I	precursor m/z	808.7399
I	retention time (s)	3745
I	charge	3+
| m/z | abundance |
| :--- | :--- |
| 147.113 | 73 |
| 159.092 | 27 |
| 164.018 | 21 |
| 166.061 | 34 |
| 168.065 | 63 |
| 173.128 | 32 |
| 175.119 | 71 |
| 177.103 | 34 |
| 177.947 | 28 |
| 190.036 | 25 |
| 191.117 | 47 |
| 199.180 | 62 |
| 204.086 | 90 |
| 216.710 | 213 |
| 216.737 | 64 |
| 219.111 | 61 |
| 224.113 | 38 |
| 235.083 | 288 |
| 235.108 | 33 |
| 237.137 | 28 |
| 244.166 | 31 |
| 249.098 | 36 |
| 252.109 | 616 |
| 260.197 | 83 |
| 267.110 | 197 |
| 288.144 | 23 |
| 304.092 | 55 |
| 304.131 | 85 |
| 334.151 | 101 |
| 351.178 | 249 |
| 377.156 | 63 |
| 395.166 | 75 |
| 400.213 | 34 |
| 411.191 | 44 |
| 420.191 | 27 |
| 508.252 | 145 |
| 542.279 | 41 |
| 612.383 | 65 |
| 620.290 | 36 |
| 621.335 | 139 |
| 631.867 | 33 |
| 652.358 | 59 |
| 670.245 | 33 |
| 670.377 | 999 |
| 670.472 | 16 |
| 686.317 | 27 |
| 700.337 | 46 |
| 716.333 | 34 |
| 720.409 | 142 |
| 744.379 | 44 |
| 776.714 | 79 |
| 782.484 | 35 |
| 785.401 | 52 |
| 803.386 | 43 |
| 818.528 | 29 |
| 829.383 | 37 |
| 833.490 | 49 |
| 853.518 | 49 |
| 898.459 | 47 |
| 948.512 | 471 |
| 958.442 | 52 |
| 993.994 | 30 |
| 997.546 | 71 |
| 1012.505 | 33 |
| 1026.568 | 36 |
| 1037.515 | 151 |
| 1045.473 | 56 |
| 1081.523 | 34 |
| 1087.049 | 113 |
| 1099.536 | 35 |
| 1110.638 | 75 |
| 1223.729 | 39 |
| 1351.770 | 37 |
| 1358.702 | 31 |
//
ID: NHVSQAIYLLANRDESYQFR (0.90)
Modifications: none
Formula: C107H162N32O33
Monoisotopic mass: 2423.1982 Da
Error: -0.1 ppm
Bonds covered: 6 of 19
Protein: Protein rogdi homolog (ROGDI, Q148F6)
Location: 118-137
Measured neutral mass: 2423.198 Da
Annotated peaks:
  175.119 y1+
  224.113 a2+
  235.083 b2-NH3+
  252.109 b2+
  334.151 b3-NH3+
  351.178 b3+
  420.191 b4-H2O+
  620.290 b6-NH3+
  700.337 y5+
  829.383 y6+
  993.994 y16++
  1037.515 y17++
  1087.049 y18++
Likely interfering peptide: HEQILVLDPPTDLK, charge 2, m/z 809.45; its peaks: y1+ 147.113, y2+ 260.197, b2+ 267.110, b3+ 395.166, b4+ 508.252, b5+ 621.335, y6+ 670.377, y7+ 785.401, b7+ 833.490, b8+ 948.512, y10+ 1110.638, y11+ 1223.729

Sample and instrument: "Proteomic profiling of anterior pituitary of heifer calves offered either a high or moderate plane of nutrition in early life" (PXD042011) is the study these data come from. This one is from Bos taurus. The sample: material: anterior pituitary; time: 21 weeks of age. Digestion was done with trypsin. Acquisition details: instrument Q Exactive HF, fragmentation HCD.